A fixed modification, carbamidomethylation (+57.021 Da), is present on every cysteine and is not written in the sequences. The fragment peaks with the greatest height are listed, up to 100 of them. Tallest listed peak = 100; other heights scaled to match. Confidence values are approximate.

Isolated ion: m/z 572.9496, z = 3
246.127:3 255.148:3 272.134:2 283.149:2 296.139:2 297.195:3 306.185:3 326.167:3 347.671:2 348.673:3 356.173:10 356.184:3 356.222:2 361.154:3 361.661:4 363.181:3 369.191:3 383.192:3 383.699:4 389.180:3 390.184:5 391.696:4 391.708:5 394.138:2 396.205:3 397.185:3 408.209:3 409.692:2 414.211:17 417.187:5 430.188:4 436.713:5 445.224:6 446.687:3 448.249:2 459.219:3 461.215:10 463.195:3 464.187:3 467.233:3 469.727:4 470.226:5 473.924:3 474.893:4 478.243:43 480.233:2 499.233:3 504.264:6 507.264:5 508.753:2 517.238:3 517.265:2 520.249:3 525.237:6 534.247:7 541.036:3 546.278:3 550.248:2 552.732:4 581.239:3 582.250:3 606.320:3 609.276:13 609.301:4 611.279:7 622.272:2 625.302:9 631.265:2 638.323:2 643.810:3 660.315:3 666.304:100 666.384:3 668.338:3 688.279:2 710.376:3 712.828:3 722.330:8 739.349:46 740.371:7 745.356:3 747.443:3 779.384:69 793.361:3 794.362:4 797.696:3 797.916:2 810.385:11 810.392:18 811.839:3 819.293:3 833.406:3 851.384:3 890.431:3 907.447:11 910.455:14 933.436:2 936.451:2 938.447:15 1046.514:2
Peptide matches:
* LYHPNNAQLGMATMR, 99%
Mods: none
Monoisotopic mass: 1715.8236 Da
Precursor error: +2.0 ppm
Bond coverage: 8 of 14
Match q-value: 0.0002
Observed mass: 1715.827 Da
Order not shown by the fragments: L1-H3, P4-N5, A12-R15
Assigned peaks:
mz,ion
296.14,y(5)-18(2+)
361.15,int GMAT
361.66,b(6)-17(2+)
390.18,y(3)-17
396.21,b(3)-18
397.19,b(7)-17(2+)
414.21,b(3)
445.22,y(8)-18(2+)
461.22,y(4)-17
469.73,b(8)(2+)
470.23,b(8)(2+)+i
478.24,y(4)
517.27,b(9)-18(2+)
525.24,int PNNAQ
609.28,y(5)
625.30,b(5)
638.32,int PNNAQL
643.81,y(12)-17(2+)
666.30,y(6)
722.33,b(6)-17
739.35,b(6)
779.38,y(7)
793.36,b(7)-17
810.39,b(7)
890.43,y(8)-17
907.45,y(8)
910.46,a(8)
938.45,b(8)

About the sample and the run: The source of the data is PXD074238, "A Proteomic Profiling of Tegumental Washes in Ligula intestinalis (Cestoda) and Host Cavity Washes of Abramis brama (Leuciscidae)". The proteins underwent trypsin digestion. Spectra were acquired on timsTOF Pro.